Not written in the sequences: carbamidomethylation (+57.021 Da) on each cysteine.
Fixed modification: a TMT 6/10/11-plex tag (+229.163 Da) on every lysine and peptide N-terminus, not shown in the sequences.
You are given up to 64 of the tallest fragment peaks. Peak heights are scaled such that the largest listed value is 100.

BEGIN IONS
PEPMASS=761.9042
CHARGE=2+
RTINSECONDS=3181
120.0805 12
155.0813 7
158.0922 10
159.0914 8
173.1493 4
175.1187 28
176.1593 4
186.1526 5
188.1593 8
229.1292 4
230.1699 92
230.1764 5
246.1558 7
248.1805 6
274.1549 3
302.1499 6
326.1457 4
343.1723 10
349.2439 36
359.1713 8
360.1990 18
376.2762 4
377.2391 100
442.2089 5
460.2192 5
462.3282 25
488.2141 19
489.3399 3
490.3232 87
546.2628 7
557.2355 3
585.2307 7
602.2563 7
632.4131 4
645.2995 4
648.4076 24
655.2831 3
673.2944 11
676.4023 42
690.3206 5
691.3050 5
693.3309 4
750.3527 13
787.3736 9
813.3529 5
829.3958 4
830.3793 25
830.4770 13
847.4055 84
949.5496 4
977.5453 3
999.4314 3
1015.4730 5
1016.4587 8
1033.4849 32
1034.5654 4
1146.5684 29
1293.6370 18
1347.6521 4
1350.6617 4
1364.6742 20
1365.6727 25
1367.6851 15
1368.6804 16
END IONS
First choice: FLWPGFGENAR (prob. 99%)
Modified residues: only the fixed ones
Calculated mass: 1521.7931 Da
Precursor error: +0.5 ppm
Bonds covered: 10 of 10
Precursor neutral mass: 1521.794 Da
Matched peaks: 175.1187: y1, 246.1558: y2, 360.1990: y3, 546.2628: y5, 693.3309: y6, 750.3527: y7, 847.4055: y8, 1033.4849: y9, 1146.5684: y10, 377.2391: b1, 490.3232: b2, 676.4023: b3, 830.4770: b5, 977.5453: b6, 1034.5654: b7, 158.0922: y1-NH3, 229.1292: y2-NH3, 343.1723: y3-NH3, 829.3958: y8-H2O, 830.3793: y8-NH3, 1015.4730: y9-H2O, 1016.4587: y9-NH3, 349.2439: a1, 462.3282: a2, 648.4076: a3, 949.5496: a6, 155.0813: internal PG, 302.1499: internal PGF, 359.1713: internal PGFG, 488.2141: internal PGFGE, 602.2563: internal PGFGEN, 120.0805: imm. F, 159.0914: imm. W, 230.1699: tag ion

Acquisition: The specimen is from Rattus norvegicus. Conditions of this sample: material: whole brain. Proteins were cut into peptides with trypsin. Mass spectrometer: Orbitrap Fusion. Fragmentation method: HCD.